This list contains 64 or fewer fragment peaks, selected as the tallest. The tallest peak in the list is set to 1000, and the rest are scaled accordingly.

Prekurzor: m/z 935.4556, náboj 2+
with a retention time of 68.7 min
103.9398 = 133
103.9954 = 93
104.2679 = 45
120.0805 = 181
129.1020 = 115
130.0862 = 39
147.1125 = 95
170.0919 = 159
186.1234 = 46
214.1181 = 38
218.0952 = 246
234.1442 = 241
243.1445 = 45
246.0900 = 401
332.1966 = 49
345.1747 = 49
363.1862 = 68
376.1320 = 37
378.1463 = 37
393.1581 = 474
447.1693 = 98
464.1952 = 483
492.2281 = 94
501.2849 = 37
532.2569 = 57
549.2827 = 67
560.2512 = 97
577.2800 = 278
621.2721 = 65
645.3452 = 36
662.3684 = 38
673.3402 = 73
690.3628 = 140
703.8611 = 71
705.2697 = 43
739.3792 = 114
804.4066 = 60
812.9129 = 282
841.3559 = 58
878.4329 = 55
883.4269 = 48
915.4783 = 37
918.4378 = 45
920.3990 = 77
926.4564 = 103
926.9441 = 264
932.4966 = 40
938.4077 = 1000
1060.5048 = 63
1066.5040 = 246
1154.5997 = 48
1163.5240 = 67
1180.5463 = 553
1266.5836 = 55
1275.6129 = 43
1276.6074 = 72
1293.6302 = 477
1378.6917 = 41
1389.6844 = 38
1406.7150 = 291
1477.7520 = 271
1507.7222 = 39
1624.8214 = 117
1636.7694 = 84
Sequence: NMFALLNKPGYEEESK (very strong, 99%)
Elemental formula: C83H128N20O27S | Error: -0.6 ppm | Bonds covered: 14 of 15 | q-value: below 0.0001 | Order taken from the database: G10-Y11
Interpreted peaks: y8 at 938.4077, y10 at 1180.5463, b4 at 464.1952, y11 at 1293.6302, b3 at 393.1581, b2 at 246.0900, y12 at 1406.7150, y14 2+ at 812.9129, b5 at 577.2800, y13 at 1477.7520, parent-NH3 2+ at 926.9441, a2 at 218.0952, y9 at 1066.5040, y2 at 234.1442, Imm-F at 120.0805, b6 at 690.3628, y14 at 1624.8214, y1-H2O at 129.1020, y13 2+ at 739.3792, parent-H2O 2+ at 926.4564, b4-NH3 at 447.1693, b5-NH3 at 560.2512, y1 at 147.1125, y4 at 492.2281, b14 at 1636.7694, y8-H2O at 920.3990, b6-NH3 at 673.3402, y11-NH3 at 1276.6074, y12 2+ at 703.8611, y3 at 363.1862, a5 at 549.2827, y10-NH3 at 1163.5240, y5 at 621.2721, b7 at 804.4066, y7 at 841.3559, y15 2+ at 878.4329, int FAL at 332.1966, y3-H2O at 345.1747, int NK at 243.1445, y11-H2O at 1275.6129, int PGYEEE at 705.2697, b12 at 1378.6917, b8 at 932.4966, b13 at 1507.7222, y1-NH3 at 130.0862, y12-NH3 at 1389.6844, a6 at 662.3684, b8-NH3 at 915.4783, b3-NH3 at 376.1320

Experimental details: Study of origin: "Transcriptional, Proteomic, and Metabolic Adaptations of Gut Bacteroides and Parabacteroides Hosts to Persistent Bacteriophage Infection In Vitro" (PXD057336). The sample was digested using trypsin. MS2 spectra: HCD, acquired on Orbitrap Exploris 480.